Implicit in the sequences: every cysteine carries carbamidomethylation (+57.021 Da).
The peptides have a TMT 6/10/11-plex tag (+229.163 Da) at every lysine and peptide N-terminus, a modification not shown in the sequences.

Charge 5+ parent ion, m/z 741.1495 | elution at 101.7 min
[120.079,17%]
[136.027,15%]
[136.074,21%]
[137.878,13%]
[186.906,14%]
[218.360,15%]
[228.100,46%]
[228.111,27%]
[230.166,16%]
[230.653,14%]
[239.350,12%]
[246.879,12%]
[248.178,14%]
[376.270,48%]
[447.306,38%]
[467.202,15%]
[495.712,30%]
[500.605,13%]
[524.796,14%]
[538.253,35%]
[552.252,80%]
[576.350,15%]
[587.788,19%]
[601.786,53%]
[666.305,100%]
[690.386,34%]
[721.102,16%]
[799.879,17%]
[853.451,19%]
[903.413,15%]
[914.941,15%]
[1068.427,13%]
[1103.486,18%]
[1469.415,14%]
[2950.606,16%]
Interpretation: CHQYDGLVELATICALCNDSALDYNEAK (confidence 0.90)
From protein: Sarcoplasmic/endoplasmic reticulum calcium ATPase 2 (Atp2a2, O55143)
Position in protein: 404-431
Precursor neutral mass: 3700.711 Da
Order taken from the database: C1-D5, L10-D23
Peak labels:
mz,ion
136.07,imm(Y)
230.17,whole tag
376.27,y(1)
447.31,y(2)
467.20,b(5)^2+
495.71,b(6)^2+
552.25,b(7)^2+
576.35,y(3)
601.79,b(8)^2+
666.31,b(9)^2+
690.39,y(4)
799.88,b(12)-18^2+
853.45,y(5)
1103.49,b(7)

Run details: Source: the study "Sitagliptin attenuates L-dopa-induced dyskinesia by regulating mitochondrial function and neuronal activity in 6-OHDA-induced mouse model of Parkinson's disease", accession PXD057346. The sample material stems from Mus musculus. Digestion of the proteins employed trypsin. Fragmentation by HCD; spectra measured on Orbitrap Exploris 240.